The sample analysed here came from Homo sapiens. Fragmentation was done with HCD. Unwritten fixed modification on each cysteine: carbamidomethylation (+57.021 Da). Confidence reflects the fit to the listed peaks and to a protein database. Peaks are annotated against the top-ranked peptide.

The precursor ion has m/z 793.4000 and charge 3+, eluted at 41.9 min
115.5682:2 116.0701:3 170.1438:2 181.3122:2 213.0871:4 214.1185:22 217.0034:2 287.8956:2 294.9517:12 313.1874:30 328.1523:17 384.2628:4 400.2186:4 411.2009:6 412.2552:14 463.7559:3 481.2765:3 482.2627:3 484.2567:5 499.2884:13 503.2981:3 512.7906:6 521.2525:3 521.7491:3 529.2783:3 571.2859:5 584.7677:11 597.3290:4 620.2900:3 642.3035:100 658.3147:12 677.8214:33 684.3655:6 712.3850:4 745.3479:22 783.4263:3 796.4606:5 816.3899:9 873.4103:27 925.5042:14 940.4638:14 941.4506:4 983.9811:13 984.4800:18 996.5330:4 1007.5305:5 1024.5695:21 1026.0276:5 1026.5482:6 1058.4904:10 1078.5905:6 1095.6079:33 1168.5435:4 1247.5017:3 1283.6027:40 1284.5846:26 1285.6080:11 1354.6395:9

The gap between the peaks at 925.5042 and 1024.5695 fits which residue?
That is a gap of 99.0653, so it matches valine (V) (residue mass 99.0684).

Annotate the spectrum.
642.30 [y14^2], 1283.60 [y14], 677.82 [y15^2], 1095.61 [b11], 313.19 [b3], 873.41 [y9], 214.12 [b2], 745.35 [y7], 1024.57 [b10], 984.48 [y21^2 iso1], 328.15 [y3], 925.50 [b9], 940.46 [y20^2], 412.26 [b4], 983.98 [y21^2], 499.29 [b5], 658.31 [y6], 584.77 [y13-H2O^2], 1058.49 [y11], 816.39 [y8], 1354.64 [y15], 411.20 [internal-PGAGQ], 1078.59 [b11-NH3], 796.46 [b8], 1026.03 [b22^2], 571.29 [y5], 484.26 [y4], 1007.53 [b10-NH3], 384.26 [a4], 597.33 [internal-PSLEVA], 1168.54 [y13-H2O], 400.22 [internal-NVVS], 213.09 [y2-H2O], 482.26 [b5-NH3], 481.28 [b5-H2O], 116.07 [y1]

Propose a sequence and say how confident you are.
VNVVSPSLEVAPGAGQGASSSRPDP (90%)